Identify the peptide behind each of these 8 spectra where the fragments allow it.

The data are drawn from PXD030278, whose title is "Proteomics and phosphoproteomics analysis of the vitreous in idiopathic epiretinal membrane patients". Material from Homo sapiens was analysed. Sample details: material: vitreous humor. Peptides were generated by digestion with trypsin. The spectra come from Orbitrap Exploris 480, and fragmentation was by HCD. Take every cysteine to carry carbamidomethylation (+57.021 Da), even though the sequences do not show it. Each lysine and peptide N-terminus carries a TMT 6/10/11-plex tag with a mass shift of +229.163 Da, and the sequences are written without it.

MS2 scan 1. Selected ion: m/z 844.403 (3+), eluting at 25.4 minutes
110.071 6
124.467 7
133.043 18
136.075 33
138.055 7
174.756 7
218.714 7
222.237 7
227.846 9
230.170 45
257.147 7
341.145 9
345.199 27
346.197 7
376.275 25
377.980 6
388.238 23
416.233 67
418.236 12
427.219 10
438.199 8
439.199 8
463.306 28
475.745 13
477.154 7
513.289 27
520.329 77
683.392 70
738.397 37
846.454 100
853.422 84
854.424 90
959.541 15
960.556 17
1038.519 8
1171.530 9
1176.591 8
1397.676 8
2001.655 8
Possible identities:
  DAPPQDPSCCSGALYYGSK - near certain
Fragment assignments:
110.071 6 ?
124.467 7 ?
133.043 18 immonium C(cam)
136.075 33 immonium Y
138.055 7 ?
174.756 7 ?
218.714 7 ?
222.237 7 ?
227.846 9 ?
230.170 45 cleaved tag
257.147 7 ?
341.145 9 internal PQD
345.199 27 b1
346.197 7 ?
376.275 25 y1
377.980 6 ?
388.238 23 a2
416.233 67 b2
418.236 12 ?
427.219 10 ?
438.199 8 internal PPQD
439.199 8 ?
463.306 28 y2
475.745 13 ?
477.154 7 ?
513.289 27 b3
520.329 77 y3
683.392 70 y4
738.397 37 b5
846.454 100 y5
853.422 84 b6
854.424 90 b6 13C
959.541 15 y6
960.556 17 ?
1038.519 8 ?
1171.530 9 ?
1176.591 8 ?
1397.676 8 ?
2001.655 8 ?

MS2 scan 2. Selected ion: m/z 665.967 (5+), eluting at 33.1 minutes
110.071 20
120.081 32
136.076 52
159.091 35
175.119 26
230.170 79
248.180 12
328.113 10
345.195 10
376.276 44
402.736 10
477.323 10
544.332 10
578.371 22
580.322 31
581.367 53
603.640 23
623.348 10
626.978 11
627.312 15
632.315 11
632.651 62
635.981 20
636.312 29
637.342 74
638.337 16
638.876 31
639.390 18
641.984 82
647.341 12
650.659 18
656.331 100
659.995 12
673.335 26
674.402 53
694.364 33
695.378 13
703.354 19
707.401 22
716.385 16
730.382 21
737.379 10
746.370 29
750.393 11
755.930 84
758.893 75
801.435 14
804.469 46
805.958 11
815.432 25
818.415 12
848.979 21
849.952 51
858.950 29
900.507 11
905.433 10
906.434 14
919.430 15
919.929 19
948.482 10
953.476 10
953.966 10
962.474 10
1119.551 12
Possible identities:
  DVNDEKNWGLSVYADKPETTK - near certain
Fragment assignments:
110.071 20 ?
120.081 32 ?
136.076 52 immonium Y
159.091 35 immonium W
175.119 26 ?
230.170 79 cleaved tag
248.180 12 ?
328.113 10 ?
345.195 10 b1
376.276 44 y1
402.736 10 y5++
477.323 10 y2
544.332 10 internal ADK
578.371 22 y3
580.322 31 b6++
581.367 53 y6++
603.640 23 ?
623.348 10 ?
626.978 11 ?
627.312 15 ?
632.315 11 ?
632.651 62 ?
635.981 20 ?
636.312 29 ?
637.342 74 b7++
638.337 16 ?
638.876 31 y7++
639.390 18 ?
641.984 82 ?
647.341 12 ?
650.659 18 ?
656.331 100 ?
659.995 12 ?
673.335 26 b4
674.402 53 y8++
694.364 33 ?
695.378 13 ?
703.354 19 ?
707.401 22 ?
716.385 16 ?
730.382 21 b8++
737.379 10 ?
746.370 29 ?
750.393 11 ?
755.930 84 y9++
758.893 75 b9++
801.435 14 ?
804.469 46 y5
805.958 11 ?
815.432 25 b10++
818.415 12 ?
848.979 21 y11++
849.952 51 b11-H2O++
858.950 29 b11++
900.507 11 ?
905.433 10 ?
906.434 14 ?
919.430 15 ?
919.929 19 ?
948.482 10 ?
953.476 10 ?
953.966 10 ?
962.474 10 ?
1119.551 12 ?

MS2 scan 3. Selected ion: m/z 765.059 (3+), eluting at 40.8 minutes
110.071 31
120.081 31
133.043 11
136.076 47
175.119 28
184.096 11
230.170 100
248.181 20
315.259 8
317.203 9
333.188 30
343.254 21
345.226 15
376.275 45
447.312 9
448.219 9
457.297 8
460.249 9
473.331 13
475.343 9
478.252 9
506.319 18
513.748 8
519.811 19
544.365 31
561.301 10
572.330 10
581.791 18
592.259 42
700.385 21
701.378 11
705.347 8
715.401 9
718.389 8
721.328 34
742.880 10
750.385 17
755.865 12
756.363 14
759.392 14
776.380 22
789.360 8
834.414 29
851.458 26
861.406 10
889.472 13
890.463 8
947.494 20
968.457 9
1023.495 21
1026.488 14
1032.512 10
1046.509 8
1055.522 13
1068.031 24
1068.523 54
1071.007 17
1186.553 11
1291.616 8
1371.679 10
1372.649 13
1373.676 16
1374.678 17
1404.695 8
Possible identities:
  SCDLALLETYCATPAK plus a sodium ion in place of a proton (+21.982 Da), site not determined - very likely
Fragment assignments:
110.071 31 ?
120.081 31 ?
133.043 11 immonium C(cam)
136.076 47 immonium Y
175.119 28 ?
184.096 11 ?
230.170 100 cleaved tag
248.181 20 ?
315.259 8 ?
317.203 9 b1
333.188 30 ?
343.254 21 ?
345.226 15 ?
376.275 45 y1
447.312 9 y2
448.219 9 ?
457.297 8 ?
460.249 9 ?
473.331 13 ?
475.343 9 ?
478.252 9 ?
506.319 18 ?
513.748 8 ?
519.811 19 ?
544.365 31 y3
561.301 10 ?
572.330 10 ?
581.791 18 ?
592.259 42 b3
700.385 21 ?
701.378 11 ?
705.347 8 b4
715.401 9 ?
718.389 8 ?
721.328 34 ?
742.880 10 ?
750.385 17 y11-H2O++
755.865 12 ?
756.363 14 ?
759.392 14 y11++
776.380 22 b5
789.360 8 ?
834.414 29 ?
851.458 26 y13++
861.406 10 ?
889.472 13 b6
890.463 8 ?
947.494 20 ?
968.457 9 ?
1023.495 21 ?
1026.488 14 ?
1032.512 10 ?
1046.509 8 ?
1055.522 13 ?
1068.031 24 ?
1068.523 54 ?
1071.007 17 ?
1186.553 11 ?
1291.616 8 y9
1371.679 10 ?
1372.649 13 ?
1373.676 16 ?
1374.678 17 ?
1404.695 8 y10

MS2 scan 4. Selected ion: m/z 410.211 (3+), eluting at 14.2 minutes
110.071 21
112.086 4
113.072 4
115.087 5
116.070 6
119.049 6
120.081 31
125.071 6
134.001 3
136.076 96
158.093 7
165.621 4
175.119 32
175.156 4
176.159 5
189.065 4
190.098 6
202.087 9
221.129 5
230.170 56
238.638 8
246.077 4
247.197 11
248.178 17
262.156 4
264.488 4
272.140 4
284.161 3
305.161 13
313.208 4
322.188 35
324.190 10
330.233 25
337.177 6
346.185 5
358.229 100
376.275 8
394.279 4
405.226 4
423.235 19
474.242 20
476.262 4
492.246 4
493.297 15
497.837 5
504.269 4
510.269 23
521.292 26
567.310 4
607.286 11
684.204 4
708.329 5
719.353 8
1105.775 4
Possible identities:
  QYTD(-h2o)STFR - likely
  QYT(-h2o)DSTFR - long shot
Fragment assignments for the first candidate:
110.071 21 ?
112.086 4 immonium R-NH3
113.072 4 ?
115.087 5 ?
116.070 6 ?
119.049 6 ?
120.081 31 immonium F
125.071 6 ?
134.001 3 ?
136.076 96 immonium Y
158.093 7 y1-NH3
165.621 4 ?
175.119 32 y1
175.156 4 ?
176.159 5 ?
189.065 4 ?
190.098 6 ?
202.087 9 ?
221.129 5 ?
230.170 56 cleaved tag
238.638 8 ?
246.077 4 ?
247.197 11 ?
248.178 17 ?
262.156 4 ?
264.488 4 ?
272.140 4 ?
284.161 3 ?
305.161 13 y2-NH3
313.208 4 ?
322.188 35 y2
324.190 10 ?
330.233 25 a1
337.177 6 ?
346.185 5 ?
358.229 100 b1
376.275 8 ?
394.279 4 ?
405.226 4 y3-H2O
423.235 19 y3
474.242 20 ?
476.262 4 ?
492.246 4 ?
493.297 15 a2
497.837 5 ?
504.269 4 b2-NH3
510.269 23 y4
521.292 26 b2
567.310 4 ?
607.286 11 y5
684.204 4 ?
708.329 5 y6
719.353 8 b4
1105.775 4 ?

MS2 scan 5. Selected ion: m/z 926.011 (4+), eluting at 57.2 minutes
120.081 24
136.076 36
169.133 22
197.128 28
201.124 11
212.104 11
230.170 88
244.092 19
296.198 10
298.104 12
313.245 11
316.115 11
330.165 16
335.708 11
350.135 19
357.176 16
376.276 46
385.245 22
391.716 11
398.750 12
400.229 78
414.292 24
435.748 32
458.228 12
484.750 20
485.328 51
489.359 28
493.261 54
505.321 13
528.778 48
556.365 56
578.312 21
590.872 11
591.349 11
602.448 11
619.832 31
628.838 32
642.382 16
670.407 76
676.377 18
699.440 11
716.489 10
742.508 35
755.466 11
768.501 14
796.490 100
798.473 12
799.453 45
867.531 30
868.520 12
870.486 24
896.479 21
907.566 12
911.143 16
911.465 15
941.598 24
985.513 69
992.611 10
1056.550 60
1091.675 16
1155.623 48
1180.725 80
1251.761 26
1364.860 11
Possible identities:
  AIAANEADAVTLDAGLVYDAYLAPNNLKPVVA - very likely
Fragment assignments:
120.081 24 ?
136.076 36 immonium Y
169.133 22 ?
197.128 28 ?
201.124 11 ?
212.104 11 ?
230.170 88 cleaved tag
244.092 19 internal DAG
296.198 10 internal PVV
298.104 12 internal EAD-H2O
313.245 11 ?
316.115 11 internal EAD
330.165 16 internal TLD
335.708 11 ?
350.135 19 internal YDA
357.176 16 internal ADAV
376.276 46 ?
385.245 22 y4
391.716 11 ?
398.750 12 ?
400.229 78 ?
414.292 24 b2
435.748 32 ?
458.228 12 ?
484.750 20 ?
485.328 51 b3
489.359 28 ?
493.261 54 ?
505.321 13 ?
528.778 48 ?
556.365 56 b4
578.312 21 ?
590.872 11 y9++
591.349 11 ?
602.448 11 ?
619.832 31 ?
628.838 32 ?
642.382 16 ?
670.407 76 b5
676.377 18 ?
699.440 11 ?
716.489 10 ?
742.508 35 y5
755.466 11 ?
768.501 14 ?
796.490 100 internal PNNLK
798.473 12 ?
799.453 45 b6
867.531 30 ?
868.520 12 ?
870.486 24 b7
896.479 21 ?
907.566 12 ?
911.143 16 ?
911.465 15 ?
941.598 24 ?
985.513 69 b8
992.611 10 ?
1056.550 60 b9
1091.675 16 ?
1155.623 48 b10
1180.725 80 y9
1251.761 26 y10
1364.860 11 y11

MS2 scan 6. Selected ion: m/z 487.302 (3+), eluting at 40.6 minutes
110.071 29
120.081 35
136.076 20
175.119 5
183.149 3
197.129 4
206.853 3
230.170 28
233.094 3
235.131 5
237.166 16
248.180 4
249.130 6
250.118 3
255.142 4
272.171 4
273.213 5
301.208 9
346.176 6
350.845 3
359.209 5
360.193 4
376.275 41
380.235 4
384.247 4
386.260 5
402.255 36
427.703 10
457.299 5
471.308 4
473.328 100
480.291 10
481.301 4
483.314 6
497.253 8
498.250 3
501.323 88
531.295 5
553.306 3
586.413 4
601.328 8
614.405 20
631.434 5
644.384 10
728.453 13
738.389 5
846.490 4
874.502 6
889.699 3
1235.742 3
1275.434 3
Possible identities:
  ATVLN(-nh3)YLPK - long shot
Fragment assignments:
110.071 29 ?
120.081 35 ?
136.076 20 immonium Y
175.119 5 ?
183.149 3 ?
197.129 4 ?
206.853 3 ?
230.170 28 cleaved tag
233.094 3 ?
235.131 5 ?
237.166 16 y2++
248.180 4 ?
249.130 6 ?
250.118 3 ?
255.142 4 ?
272.171 4 ?
273.213 5 a1
301.208 9 b1
346.176 6 ?
350.845 3 ?
359.209 5 ?
360.193 4 ?
376.275 41 y1
380.235 4 ?
384.247 4 b2-H2O
386.260 5 ?
402.255 36 b2
427.703 10 ?
457.299 5 ?
471.308 4 ?
473.328 100 y2
480.291 10 y6++
481.301 4 prec-H2O+++
483.314 6 b3-H2O
497.253 8 ?
498.250 3 ?
501.323 88 b3
531.295 5 ?
553.306 3 ?
586.413 4 y3
601.328 8 ?
614.405 20 b4
631.434 5 ?
644.384 10 ?
728.453 13 ?
738.389 5 ?
846.490 4 y5
874.502 6 ?
889.699 3 ?
1235.742 3 ?
1275.434 3 ?

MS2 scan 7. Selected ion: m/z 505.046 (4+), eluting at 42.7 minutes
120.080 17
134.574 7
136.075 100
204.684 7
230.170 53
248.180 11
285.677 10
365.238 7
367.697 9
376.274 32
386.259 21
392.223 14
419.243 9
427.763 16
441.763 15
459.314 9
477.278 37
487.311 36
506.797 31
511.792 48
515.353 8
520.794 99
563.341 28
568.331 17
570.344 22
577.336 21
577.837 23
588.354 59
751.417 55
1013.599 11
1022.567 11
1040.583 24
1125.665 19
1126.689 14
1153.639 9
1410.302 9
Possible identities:
  RPWNVASLIYET(-h2o)K - likely
  RPWNVASLIYE(-h2o)TK - long shot
Fragment assignments for the first candidate:
120.080 17 ?
134.574 7 ?
136.075 100 immonium Y
204.684 7 ?
230.170 53 cleaved tag
248.180 11 ?
285.677 10 y3-H2O++
365.238 7 ?
367.697 9 y4-NH3++
376.274 32 y1
386.259 21 ?
392.223 14 b4++
419.243 9 ?
427.763 16 ?
441.763 15 b5++
459.314 9 y2
477.278 37 b6++
487.311 36 ?
506.797 31 ?
511.792 48 b7-H2O++
515.353 8 ?
520.794 99 b7++
563.341 28 ?
568.331 17 y8++
570.344 22 y3-H2O
577.336 21 b8++
577.837 23 b8++ 13C
588.354 59 y3
751.417 55 y4
1013.599 11 ?
1022.567 11 b7-H2O
1040.583 24 b7
1125.665 19 ?
1126.689 14 ?
1153.639 9 ?
1410.302 9 ?

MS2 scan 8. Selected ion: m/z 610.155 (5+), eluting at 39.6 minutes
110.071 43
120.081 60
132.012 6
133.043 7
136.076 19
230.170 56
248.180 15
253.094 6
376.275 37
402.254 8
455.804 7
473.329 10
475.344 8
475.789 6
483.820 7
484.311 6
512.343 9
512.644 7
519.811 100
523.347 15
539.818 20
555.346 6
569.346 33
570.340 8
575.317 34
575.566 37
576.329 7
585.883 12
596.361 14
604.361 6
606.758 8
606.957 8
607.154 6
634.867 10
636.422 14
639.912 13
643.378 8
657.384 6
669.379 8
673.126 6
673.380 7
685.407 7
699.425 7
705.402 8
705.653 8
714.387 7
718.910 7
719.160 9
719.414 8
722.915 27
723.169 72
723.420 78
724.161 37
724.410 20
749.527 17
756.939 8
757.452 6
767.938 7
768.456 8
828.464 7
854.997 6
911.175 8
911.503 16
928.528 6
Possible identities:
  SKEFQLFSSPHGKDLLFK plus a sodium ion in place of a proton (+21.982 Da), site not determined - very likely
Fragment assignments:
110.071 43 immonium H
120.081 60 immonium F
132.012 6 ?
133.043 7 ?
136.076 19 ?
230.170 56 cleaved tag
248.180 15 ?
253.094 6 ?
376.275 37 y1
402.254 8 b3++
455.804 7 ?
473.329 10 ?
475.344 8 ?
475.789 6 b4++
483.820 7 ?
484.311 6 ?
512.343 9 ?
512.644 7 ?
519.811 100 ?
523.347 15 y2
539.818 20 b5++
555.346 6 ?
569.346 33 ?
570.340 8 y11+++
575.317 34 ?
575.566 37 ?
576.329 7 ?
585.883 12 ?
596.361 14 b6++
604.361 6 ?
606.758 8 prec-NH3^5
606.957 8 prec-NH3^5 13C
607.154 6 prec-NH3^5 13C2
634.867 10 ?
636.422 14 y3
639.912 13 ?
643.378 8 ?
657.384 6 ?
669.379 8 ?
673.126 6 ?
673.380 7 ?
685.407 7 ?
699.425 7 ?
705.402 8 ?
705.653 8 ?
714.387 7 ?
718.910 7 ?
719.160 9 ?
719.414 8 ?
722.915 27 ?
723.169 72 ?
723.420 78 ?
724.161 37 ?
724.410 20 ?
749.527 17 y4
756.939 8 b9++
757.452 6 ?
767.938 7 ?
768.456 8 ?
828.464 7 ?
854.997 6 y11++
911.175 8 ?
911.503 16 ?
928.528 6 y12++